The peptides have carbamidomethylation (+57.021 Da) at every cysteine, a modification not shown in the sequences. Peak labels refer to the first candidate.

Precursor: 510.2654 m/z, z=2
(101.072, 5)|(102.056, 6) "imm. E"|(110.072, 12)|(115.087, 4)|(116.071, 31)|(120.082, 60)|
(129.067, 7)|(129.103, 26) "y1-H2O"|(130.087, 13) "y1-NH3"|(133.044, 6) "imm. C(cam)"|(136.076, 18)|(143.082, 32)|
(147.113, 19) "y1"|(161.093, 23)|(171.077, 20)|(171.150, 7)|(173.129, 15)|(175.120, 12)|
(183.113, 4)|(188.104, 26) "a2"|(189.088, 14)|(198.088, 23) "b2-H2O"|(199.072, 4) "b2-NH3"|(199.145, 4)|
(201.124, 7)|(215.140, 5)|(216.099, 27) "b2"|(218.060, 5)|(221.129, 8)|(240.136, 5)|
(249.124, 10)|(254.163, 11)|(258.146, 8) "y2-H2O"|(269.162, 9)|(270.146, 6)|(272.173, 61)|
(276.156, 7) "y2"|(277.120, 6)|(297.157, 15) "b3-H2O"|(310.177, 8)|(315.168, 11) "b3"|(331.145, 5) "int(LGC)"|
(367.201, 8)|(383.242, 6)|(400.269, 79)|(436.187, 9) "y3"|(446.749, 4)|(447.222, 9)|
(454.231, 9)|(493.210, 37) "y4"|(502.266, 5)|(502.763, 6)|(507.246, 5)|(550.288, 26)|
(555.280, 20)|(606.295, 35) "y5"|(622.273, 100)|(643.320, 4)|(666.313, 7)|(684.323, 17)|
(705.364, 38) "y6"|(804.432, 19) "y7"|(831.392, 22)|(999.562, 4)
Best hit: NTVVLGCEK (0.99)
Modifications: only the fixed ones; Elemental formula: C42H74N12O15S; Calculated mass: 1018.5117 Da; Precursor error: +4.4 ppm; Bond coverage: 7 of 8; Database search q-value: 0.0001; Protein match: Proteasome subunit alpha type (PRE6, A0A1D8PSS4); Protein positions: 40-48; Measured neutral mass: 1018.516 Da; Stretches of unproven order: N1-T2
Further peaks fit a co-eluting peptide: STFETSGYK (2+), giving b2 189.088, y2 310.177, y3 367.201, y4 454.231, y5 555.280, y6 684.323, y7 831.392

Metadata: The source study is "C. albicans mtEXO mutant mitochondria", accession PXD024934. Species sampled: Candida albicans. Experimental condition: material: isolated mitochondria; extract: FASP trypsin digest. Proteolysis: trypsin. Acquired on LTQ Orbitrap Elite with HCD.